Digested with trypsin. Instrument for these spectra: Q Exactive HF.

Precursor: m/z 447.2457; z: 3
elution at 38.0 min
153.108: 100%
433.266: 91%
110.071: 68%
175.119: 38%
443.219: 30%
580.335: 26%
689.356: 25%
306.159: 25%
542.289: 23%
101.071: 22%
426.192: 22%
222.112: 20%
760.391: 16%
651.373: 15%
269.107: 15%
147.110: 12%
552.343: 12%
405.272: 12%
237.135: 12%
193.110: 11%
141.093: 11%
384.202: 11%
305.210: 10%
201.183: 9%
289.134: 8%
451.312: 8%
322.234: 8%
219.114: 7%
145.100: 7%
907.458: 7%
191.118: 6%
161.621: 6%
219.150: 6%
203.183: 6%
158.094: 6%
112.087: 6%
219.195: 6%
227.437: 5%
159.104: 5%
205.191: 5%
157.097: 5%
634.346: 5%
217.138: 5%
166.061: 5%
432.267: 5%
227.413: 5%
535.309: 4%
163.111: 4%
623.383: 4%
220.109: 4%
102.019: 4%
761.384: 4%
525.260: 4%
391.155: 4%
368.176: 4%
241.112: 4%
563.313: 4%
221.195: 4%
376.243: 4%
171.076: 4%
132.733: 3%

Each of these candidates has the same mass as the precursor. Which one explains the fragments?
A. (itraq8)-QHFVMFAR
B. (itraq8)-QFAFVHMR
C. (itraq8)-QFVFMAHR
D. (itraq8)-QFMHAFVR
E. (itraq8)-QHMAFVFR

(itraq8)-QFAFVHMR (B).

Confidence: confident
What each peak is: {"y1+": 175.119, "y2+": 306.159, "y3+": 443.219, "y3++": 222.112, "y4+": 542.289, "y5+": 689.356, "y6+": 760.391, "y7+": 907.458, "b1+": 433.266, "b2+": 580.335, "b3+": 651.373, "y1-NH3+": 158.094, "y2-NH3+": 289.134, "y3-NH3+": 426.192, "y4-NH3+": 525.260, "b2-NH3+": 563.313, "b3-NH3+": 634.346, "a1+": 405.272, "a2+": 552.343, "a3+": 623.383, "FA-CO internal": 191.118, "FA internal": 219.114, "VH internal": 237.135, "HM-CO internal": 241.112, "HM internal": 269.107, "VHM internal": 368.176, "FVH internal": 384.202, "immonium Q": 101.071, "immonium H": 110.071, "immonium R-NH3": 112.087, "cleaved tag": 305.210}